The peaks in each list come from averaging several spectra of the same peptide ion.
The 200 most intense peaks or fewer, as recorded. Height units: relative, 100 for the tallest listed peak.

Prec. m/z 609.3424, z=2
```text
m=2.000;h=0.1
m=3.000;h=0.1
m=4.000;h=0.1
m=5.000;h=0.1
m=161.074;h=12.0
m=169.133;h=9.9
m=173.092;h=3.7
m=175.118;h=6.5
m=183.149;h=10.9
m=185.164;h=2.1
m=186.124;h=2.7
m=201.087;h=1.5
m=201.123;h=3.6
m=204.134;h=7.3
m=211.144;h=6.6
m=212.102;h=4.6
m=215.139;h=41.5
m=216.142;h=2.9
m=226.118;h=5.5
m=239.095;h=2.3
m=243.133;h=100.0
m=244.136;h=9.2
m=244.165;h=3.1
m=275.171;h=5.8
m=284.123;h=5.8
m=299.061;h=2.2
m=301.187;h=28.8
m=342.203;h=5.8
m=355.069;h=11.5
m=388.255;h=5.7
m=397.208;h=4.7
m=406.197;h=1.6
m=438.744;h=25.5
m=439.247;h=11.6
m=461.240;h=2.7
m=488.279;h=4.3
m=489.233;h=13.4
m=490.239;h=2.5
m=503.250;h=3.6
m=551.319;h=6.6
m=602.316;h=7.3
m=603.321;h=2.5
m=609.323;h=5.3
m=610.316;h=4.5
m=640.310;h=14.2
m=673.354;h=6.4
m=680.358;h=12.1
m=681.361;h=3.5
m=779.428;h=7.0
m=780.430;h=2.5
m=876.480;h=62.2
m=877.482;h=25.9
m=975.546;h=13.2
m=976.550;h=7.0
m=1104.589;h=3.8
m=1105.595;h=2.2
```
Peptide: IEVPVEYIAGK (prob. 99%)
Modifications: none
Monoisotopic mass: 1216.6703 Da
Share of listed intensity explained: 72%
Backbone bonds with an ion: 9 of 10
Protein match: DNA-directed RNA polymerase subunit beta (rpoB, P0A8V2)
Protein positions: 285-295
Organism: Escherichia coli
Stretches of unproven order: G10-K11
Fragment annotation:
m/z 186.124: y2-18
m/z 204.134: y2
m/z 215.139: a2
m/z 216.142: a2 isotope
m/z 243.133: b2
m/z 244.136: b2 isotope
m/z 275.171: y3
m/z 342.203: b3
m/z 388.255: y4
m/z 406.197: EYI internal
m/z 438.744: y8^2
m/z 439.247: y8^2 isotope
m/z 488.279: y9^2
m/z 489.233: PVEY internal
m/z 490.239: PVEY internal isotope
m/z 551.319: y5
m/z 602.316: PVEYI internal
m/z 603.321: PVEYI internal isotope
m/z 673.354: PVEYIA internal
m/z 680.358: y6
m/z 681.361: y6 isotope
m/z 779.428: y7
m/z 780.430: y7 isotope
m/z 876.480: y8
m/z 877.482: y8 isotope
m/z 975.546: y9
m/z 976.550: y9 isotope
m/z 1104.589: y10
m/z 1105.595: y10 isotope

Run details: The sample was prepared from Escherichia coli. Peptides were fragmented with HCD.